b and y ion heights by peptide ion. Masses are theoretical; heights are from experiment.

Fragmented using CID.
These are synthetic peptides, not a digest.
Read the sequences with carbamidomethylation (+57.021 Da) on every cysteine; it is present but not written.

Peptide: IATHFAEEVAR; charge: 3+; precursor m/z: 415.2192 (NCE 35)
173.116 2.0 y3²⁺; 175.119 5.0 y1; 185.128 12.0 b2; 237.637 1.0 y4²⁺; 246.156 14.0 y2; 285.655 2.0 b5²⁺;
286.176 3.0 b3; 302.158 3.0 y5²⁺; 321.174 4.0 b6²⁺; 337.677 2.0 y6²⁺; 345.224 21.0 y3; 385.695 15.0 b7²⁺;
423.235 2.0 b4; 450.217 11.0 b8²⁺; 474.267 25.0 y4; 479.741 8.0 y8²⁺; 499.751 5.0 b9²⁺; 530.265 84.0 y9²⁺;
535.269 1.0 b10²⁺; 565.783 100.0 y10²⁺; 570.303 3.0 b5; 603.310 15.0 y5; 641.341 5.0 b6; 674.347 5.0 y6;
770.383 4.0 b7; 821.415 6.0 y7; 899.426 4.0 b8

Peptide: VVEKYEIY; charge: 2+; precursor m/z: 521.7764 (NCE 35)
182.081 46.0 y1; 199.144 18.0 b2; 228.644 4.0 b4²⁺; 295.165 8.0 y2; 310.176 20.0 b5²⁺; 328.187 3.0 b3;
358.187 1.0 y5²⁺; 374.697 2.0 b6²⁺; 422.708 5.0 y6²⁺; 424.208 2.0 y3; 431.239 99.0 b7²⁺; 456.282 4.0 b4;
472.242 3.0 y7²⁺; 587.271 2.0 y4; 619.345 4.0 b5; 715.366 8.0 y5; 748.388 15.0 b6; 844.409 65.0 y6;
861.472 100.0 b7; 943.477 3.0 y7

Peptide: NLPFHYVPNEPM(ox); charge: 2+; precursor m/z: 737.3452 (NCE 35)
263.106 19.0 y2; 392.149 1.0 y3; 506.192 1.0 y4; 603.244 96.0 y5; 606.296 1.0 b10²⁺; 609.314 1.0 b5;
623.782 26.0 y10²⁺; 654.822 2.0 b11²⁺; 680.324 2.0 y11²⁺; 702.313 2.0 y6; 772.378 3.0 b6; 871.446 100.0 b7;
968.499 3.0 b8; 1082.542 4.0 b9; 1211.584 43.0 b10; 1246.556 7.0 y10